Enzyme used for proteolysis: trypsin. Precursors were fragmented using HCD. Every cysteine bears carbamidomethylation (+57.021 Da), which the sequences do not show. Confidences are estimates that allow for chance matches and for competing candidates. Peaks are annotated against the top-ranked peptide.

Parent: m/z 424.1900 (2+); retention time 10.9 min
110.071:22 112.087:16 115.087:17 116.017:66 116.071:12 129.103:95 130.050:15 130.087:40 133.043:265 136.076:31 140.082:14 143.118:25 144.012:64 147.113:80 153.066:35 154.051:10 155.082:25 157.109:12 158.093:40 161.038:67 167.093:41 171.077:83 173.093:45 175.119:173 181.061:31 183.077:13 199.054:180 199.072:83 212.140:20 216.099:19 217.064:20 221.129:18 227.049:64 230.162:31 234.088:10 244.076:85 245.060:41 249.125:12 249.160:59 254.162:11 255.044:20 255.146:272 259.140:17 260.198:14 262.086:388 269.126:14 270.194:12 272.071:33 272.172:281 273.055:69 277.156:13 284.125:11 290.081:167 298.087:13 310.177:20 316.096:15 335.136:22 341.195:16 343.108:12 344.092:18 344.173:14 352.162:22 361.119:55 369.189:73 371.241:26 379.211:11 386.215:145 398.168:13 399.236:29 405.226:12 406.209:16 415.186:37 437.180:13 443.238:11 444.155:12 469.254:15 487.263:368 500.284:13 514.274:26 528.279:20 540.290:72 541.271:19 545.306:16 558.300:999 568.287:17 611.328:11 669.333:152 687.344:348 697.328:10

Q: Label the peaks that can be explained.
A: {"y1": 175.12, "y2": 272.17, "y3": 386.22, "y4": 487.26, "y5": 558.30, "y6": 687.34, "y6++": 344.17, "b2": 290.08, "b3": 361.12, "y1-H2O": 157.11, "y1-NH3": 158.09, "y2-H2O": 254.16, "y2-NH3": 255.15, "y3-NH3": 369.19, "y4-H2O": 469.25, "y5-H2O": 540.29, "y5-NH3": 541.27, "y6-H2O": 669.33, "b2-H2O": 272.07, "b3-H2O": 343.11, "b4-H2O": 444.16, "a1": 133.04, "a2": 262.09, "p-H2O++": 415.19, "int(AT-H2O)": 155.08, "int(AT)": 173.09, "int(TN)": 216.10, "immonium R-NH3": 112.09}

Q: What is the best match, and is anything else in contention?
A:
* CEATNPR 0.99

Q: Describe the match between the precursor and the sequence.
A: Against the calculated m/z of 424.1900, the error is +0.1 ppm.